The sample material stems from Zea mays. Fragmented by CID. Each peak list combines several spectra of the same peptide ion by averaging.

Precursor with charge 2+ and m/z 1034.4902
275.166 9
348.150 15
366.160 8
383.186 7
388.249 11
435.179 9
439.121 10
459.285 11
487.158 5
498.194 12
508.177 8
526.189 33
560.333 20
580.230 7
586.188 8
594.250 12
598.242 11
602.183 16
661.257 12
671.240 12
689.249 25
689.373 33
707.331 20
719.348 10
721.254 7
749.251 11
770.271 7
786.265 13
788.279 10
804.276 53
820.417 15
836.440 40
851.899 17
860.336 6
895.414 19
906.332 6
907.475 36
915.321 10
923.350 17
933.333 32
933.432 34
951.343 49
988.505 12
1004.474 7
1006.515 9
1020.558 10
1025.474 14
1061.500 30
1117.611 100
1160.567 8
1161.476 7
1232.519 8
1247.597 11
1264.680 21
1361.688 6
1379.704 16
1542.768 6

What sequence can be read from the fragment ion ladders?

The precursor ion (m/z 1034.4902, charge 2+) has a neutral mass of 2066.966 Da.

Starting from water plus a proton (19.018), the y series reads from the C-terminus:
y2 275.166: +256.148 = maybe K + Q; order not shown
y3 388.249: +113.083 = L/I
y4 459.285: +71.036 = A
y5 560.333: +101.048 = T
y6 689.373: +129.040 = E
y7 836.440: +147.067 = F
y8 907.475: +71.035 = A
y9 1020.558: +113.083 = L/I
y10 1117.611: +97.053 = P
y11 1264.680: +147.069 = F
y12 1379.704: +115.024 = D
y13 1542.768: +163.064 = Y
Gap between the last y ion and the whole peptide (MH+): 525.21 = a gap that this step does not resolve

Beginning at a proton (1.007), read the b ions from the N-terminus:
b 366.160: +365.153 = a gap that this step does not resolve
b 526.189: +160.029 = maybe C + G; order not shown
b 689.249: +163.060 = Y
b 804.276: +115.027 = D
b 951.343: +147.067 = F
b 1161.476: +210.133 = maybe L/I + P; order not shown
b 1232.519: +71.043 = A

These singly charged ions give only part of the sequence: (365.153 Da)(160.029 Da)YDFPLAFETAL(256.148 Da). Read L as L or I.

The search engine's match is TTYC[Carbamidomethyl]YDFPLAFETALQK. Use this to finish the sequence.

365.153 Da is TTY, whose residues add up to 365.159.
160.029 Da is C[Carbamidomethyl], whose residues add up to 160.031.
256.148 Da is QK, whose residues add up to 256.154.
The whole peptide comes to 2066.966 Da, against 2066.966 measured.

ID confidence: very high, 99%
Explained peaks:
275.17  y(2)
348.15  b(3)-H2O
366.16  b(3)
388.25  y(3)
439.12  internal C[Carbamidomethyl]YD
459.29  y(4)
487.16  internal YC[Carbamidomethyl]Y
498.19  a(4)
508.18  b(4)-H2O
526.19  b(4)
560.33  y(5)
586.19  internal C[Carbamidomethyl]YDF
602.18  internal YC[Carbamidomethyl]YD
661.26  a(5)
671.24  b(5)-H2O
689.25  b(5)
689.37  y(6)
786.27  b(6)-H2O
804.28  b(6)
836.44  y(7)
851.90  y(14)++
907.48  y(8)
923.35  a(7)
933.33  b(7)-H2O
933.43  y(15)++
951.34  b(7)
1020.56  y(9)
1025.47  prec-H2O++
1117.61  y(10)
1161.48  b(9)
1232.52  b(10)
1264.68  y(11)
1361.69  y(12)-H2O
1379.70  y(12)
1542.77  y(13)